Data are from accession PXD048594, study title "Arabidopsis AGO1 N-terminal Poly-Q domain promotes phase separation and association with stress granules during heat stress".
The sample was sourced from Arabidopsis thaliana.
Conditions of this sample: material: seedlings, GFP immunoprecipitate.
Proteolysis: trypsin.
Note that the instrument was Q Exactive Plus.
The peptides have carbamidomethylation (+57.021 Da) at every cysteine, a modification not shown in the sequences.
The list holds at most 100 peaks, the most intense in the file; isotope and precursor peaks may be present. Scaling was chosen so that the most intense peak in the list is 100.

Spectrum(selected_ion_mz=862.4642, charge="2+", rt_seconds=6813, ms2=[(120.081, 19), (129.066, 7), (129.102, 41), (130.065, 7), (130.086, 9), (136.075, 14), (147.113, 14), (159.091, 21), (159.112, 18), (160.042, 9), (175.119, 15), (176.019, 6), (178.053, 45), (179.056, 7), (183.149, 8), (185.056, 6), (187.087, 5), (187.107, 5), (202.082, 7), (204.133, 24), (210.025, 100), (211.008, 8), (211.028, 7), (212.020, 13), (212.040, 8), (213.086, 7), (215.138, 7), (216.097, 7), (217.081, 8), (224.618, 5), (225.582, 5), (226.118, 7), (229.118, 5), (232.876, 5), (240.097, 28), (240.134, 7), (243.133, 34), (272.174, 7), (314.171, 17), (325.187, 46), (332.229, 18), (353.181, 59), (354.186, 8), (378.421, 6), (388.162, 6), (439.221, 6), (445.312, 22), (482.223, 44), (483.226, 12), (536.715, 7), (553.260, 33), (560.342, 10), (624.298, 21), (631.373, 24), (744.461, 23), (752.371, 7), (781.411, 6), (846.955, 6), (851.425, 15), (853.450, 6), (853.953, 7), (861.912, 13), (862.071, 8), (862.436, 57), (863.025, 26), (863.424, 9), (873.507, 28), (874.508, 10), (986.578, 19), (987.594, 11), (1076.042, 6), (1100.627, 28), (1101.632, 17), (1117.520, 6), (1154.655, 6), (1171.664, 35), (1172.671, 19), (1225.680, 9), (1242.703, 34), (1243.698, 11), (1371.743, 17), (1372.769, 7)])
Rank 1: [Gln->pyro-Glu]-QQIEAANLEIADLKGK
ID confidence: confident, 99%
Mass error: -0.8 ppm
Matched intensity: 57%
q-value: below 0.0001
Residues whose order the peaks leave open: Q1-Q2
Explained peaks:
353.181	b3
325.187	a3
482.223	b4
129.102	y1-H2O
1171.664	y11
1242.703	y12
243.133	IE internal
553.260	b5
1100.627	y10
240.097	b2
873.507	y8
631.373	y6
204.133	y2
744.461	y7
445.312	y4
624.298	b6
986.578	y9
1172.671	y11 iso1
332.229	y3
314.171	IEA internal
1371.743	y13
1101.632	y10 iso1
851.425	b8
147.113	y1
483.226	b4 iso1
1243.698	y12 iso1
560.342	y5
874.508	y8 iso1
130.086	y1-NH3
1225.680	y12-NH3
354.186	b3 iso1
853.953	precursor-NH3(2+)
215.138	IE-CO internal
853.450	precursor-H2O(2+)
229.118	DL internal
187.107	y2-NH3